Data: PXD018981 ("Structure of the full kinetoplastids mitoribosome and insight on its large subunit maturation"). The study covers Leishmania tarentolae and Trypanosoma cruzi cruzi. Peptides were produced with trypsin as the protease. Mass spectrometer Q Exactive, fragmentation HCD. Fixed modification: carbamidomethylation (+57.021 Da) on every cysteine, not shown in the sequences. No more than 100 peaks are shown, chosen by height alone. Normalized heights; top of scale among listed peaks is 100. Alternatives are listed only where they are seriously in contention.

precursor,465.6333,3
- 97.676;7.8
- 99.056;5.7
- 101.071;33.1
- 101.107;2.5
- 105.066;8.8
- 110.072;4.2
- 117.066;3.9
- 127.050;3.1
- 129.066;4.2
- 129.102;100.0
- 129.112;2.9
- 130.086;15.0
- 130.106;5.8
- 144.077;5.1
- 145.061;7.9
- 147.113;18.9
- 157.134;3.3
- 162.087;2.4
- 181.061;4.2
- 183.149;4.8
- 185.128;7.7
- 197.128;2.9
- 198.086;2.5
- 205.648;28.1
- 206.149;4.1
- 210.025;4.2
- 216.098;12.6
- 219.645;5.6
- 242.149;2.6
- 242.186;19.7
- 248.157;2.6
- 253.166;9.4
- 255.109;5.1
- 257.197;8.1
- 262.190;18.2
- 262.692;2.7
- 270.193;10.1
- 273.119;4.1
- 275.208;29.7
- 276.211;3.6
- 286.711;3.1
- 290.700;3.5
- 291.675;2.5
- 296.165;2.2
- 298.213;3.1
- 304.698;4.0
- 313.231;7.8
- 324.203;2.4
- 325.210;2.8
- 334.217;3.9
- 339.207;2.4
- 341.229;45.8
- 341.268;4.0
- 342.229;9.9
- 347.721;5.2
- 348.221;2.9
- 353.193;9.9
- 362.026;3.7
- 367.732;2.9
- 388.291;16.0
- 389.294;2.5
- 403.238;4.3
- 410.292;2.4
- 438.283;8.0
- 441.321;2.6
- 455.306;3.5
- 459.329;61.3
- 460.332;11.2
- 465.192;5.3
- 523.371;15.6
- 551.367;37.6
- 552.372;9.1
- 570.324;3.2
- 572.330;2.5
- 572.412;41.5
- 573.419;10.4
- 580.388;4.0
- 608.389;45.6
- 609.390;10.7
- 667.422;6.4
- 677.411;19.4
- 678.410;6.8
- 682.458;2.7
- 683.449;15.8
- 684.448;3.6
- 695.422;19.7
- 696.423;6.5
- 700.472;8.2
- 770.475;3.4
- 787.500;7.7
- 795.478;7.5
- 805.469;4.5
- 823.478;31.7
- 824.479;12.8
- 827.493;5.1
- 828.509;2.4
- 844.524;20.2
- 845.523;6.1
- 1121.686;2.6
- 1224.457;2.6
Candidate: LRAPIGSQIALKK (high, 99%)
PTMs: none; Chemical formula: C63H115N19O16; Error: +0.8 ppm; Matched intensity: 81%; From protein: Large ribosomal subunit protein bL21m (LtaPh_1407700, A0A640KH80); Taxon: Leishmania tarentolae; Residues whose order the peaks leave open: L1-R2
Identified fragments:
mz,ion
147.113,y1+
275.208,y2+
388.291,y3+
459.329,y4+
572.412,y5+
286.711,y5++
700.472,y6+
787.500,y7+
844.524,y8+
270.193,b2+
341.229,b3+
438.283,b4+
219.645,b4++
551.367,b5+
608.389,b6+
304.698,b6++
695.422,b7+
823.478,b8+
129.102,y1-H2O+
130.086,y1-NH3+
257.197,y2-H2O+
441.321,y4-H2O+
683.449,y6-NH3+
770.475,y7-NH3+
827.493,y8-NH3+
253.166,b2-NH3+
324.203,b3-NH3+
677.411,b7-H2O+
339.207,b7-H2O++
805.469,b8-H2O+
403.238,b8-H2O++
313.231,a3+
523.371,a5+
667.422,a7+
795.478,a8+
117.066,int(GS-CO)
127.050,int(GS-H2O)
145.061,int(GS)
157.134,int(IA-CO)
185.128,int(IA)
198.086,int(SQ-H2O)
216.098,int(SQ)
242.149,int(QI)
242.186,int(LK)
255.109,int(GSQ-H2O)
273.119,int(GSQ)
298.213,int(IAL)
101.071,imm(Q)
101.107,imm(K)
129.112,imm(R)
130.106,y1-H2O+ isotope
276.211,y2+ isotope
389.294,y3+ isotope
460.332,y4+ isotope
552.372,b5+ isotope
573.419,y5+ isotope
609.390,b6+ isotope
678.410,b7-H2O+ isotope
684.448,y6-NH3+ isotope
696.423,b7+ isotope
824.479,b8+ isotope
845.523,y8+ isotope